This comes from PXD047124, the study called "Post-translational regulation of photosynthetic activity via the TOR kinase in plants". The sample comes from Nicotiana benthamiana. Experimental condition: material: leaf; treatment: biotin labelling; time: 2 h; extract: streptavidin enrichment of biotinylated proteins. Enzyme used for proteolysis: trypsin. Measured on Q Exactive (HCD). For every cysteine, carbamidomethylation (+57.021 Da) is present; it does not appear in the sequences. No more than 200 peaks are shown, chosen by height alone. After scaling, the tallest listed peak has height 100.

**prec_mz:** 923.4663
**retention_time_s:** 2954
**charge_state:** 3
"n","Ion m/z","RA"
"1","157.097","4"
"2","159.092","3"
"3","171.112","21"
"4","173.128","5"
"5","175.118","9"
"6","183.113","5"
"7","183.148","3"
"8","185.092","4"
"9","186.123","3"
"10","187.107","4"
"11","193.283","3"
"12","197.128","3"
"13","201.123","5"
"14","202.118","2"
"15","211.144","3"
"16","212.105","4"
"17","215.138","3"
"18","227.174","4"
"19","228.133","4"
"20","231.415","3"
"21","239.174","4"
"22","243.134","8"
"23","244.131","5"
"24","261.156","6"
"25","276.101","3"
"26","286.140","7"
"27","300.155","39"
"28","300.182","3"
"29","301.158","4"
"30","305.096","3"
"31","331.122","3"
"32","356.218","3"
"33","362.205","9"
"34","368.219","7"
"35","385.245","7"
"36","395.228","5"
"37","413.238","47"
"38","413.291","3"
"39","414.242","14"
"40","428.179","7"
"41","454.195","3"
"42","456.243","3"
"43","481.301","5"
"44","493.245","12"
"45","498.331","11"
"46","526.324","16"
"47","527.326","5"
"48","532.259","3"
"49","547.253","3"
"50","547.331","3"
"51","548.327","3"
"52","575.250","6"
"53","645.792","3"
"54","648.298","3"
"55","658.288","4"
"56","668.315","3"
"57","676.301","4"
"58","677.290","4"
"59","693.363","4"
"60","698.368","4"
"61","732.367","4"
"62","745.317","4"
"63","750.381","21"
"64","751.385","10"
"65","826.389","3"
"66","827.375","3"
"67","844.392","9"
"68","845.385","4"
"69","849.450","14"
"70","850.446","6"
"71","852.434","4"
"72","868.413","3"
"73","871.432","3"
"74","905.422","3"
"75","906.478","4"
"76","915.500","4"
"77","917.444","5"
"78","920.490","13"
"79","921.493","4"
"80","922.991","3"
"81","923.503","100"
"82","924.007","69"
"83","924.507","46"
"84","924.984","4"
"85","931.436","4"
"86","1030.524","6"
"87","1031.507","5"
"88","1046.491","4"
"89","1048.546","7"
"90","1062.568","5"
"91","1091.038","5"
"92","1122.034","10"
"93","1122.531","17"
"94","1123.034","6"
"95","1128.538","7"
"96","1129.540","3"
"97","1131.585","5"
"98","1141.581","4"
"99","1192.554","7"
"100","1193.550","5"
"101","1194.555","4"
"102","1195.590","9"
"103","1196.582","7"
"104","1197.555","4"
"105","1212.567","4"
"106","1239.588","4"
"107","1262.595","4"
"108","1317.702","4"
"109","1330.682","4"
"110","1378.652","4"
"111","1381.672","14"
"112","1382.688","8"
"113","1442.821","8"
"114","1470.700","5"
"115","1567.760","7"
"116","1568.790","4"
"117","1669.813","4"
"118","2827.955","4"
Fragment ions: {"413.24": "b(4)", "300.16": "b(3)", "171.11": "b(2)", "1122.53": "y(21)++ M+1", "526.32": "b(5)", "414.24": "b(4) M+1", "493.25": "y(4)", "498.33": "a(5)", "1122.03": "y(21)++", "362.21": "y(3)", "385.25": "a(4)", "428.18": "PSEN internal", "261.16": "y(2)", "1123.03": "y(21)++ M+2", "527.33": "b(5) M+1", "244.13": "y(2)-NH3", "395.23": "b(4)-H2O", "301.16": "b(3) M+1", "228.13": "AVG internal", "732.37": "y(14)-NH3++", "906.48": "y(9)", "356.22": "LEL internal", "331.12": "SEN internal"}
Best candidate: GLELIPSENFTSLSVM(+15.99)QAVGSVMTNK
Conf.: 90%
Modified residues: oxidation on M16
Elemental formula: C119H198N30O41S2
Mass error: -0.1 ppm
Intensity explained: 28%
Measured neutral mass: 2767.377 Da